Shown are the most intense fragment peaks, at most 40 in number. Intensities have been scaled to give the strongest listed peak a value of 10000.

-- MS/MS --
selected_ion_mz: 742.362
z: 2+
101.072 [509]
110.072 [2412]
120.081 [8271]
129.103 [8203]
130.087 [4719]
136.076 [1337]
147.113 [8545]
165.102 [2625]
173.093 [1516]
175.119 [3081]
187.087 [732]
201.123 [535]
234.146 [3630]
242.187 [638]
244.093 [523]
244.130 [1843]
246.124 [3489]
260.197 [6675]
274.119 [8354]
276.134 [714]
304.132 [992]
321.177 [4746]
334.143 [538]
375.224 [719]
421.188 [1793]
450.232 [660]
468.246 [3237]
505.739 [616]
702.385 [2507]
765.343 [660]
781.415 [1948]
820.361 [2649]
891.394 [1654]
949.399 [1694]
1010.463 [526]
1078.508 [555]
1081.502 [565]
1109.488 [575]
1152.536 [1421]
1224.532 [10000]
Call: FQGSREDAFADLK [confident, 98%]
Mods: none
Calculated mass: 1482.7103 Da
Matched intensity: 51%
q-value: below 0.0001
Protein's organism: Neurospora crassa
Order not fixed by the main ion series: F1-Q2, G3-D7, F9-A10
Marked peaks: [(101.07, "imm Q"), (120.08, "imm F"), (129.10, "y1-H2O"), (130.09, "y1-NH3"), (147.11, "y1"), (242.19, "y2-H2O"), (260.20, "y2"), (276.13, "b2"), (375.22, "y3"), (820.36, "b7"), (891.39, "b8"), (1081.50, "a10"), (1109.49, "b10"), (1224.53, "b11")]

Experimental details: The biological material was derived from Neurospora crassa. The study asks how Neurospora crassa changes protein phosphorylation in the first minutes after sensing plant cell wall-related sugars. Sucrose-grown wild-type mycelium was starved briefly, then shifted for 2 min to D-galacturonic acid plus L-rhamnose, D-glucose, D-xylose, cellobiose or glucomannodextrins, or kept for 1 h without carbon, with 4 biological replicates. Global proteome and IMAC-enriched phosphoproteome were measured label-free. Experimental condition: strain: FGSC 2489; genotype: wild type; medium: Vogel's salts, pre-grown on 2% sucrose; treatment: D-galacturonic acid + L-rhamnose; dose: 1 mM each; time: 2 minute. The digest was prepared with trypsin. The instrument used was Q Exactive.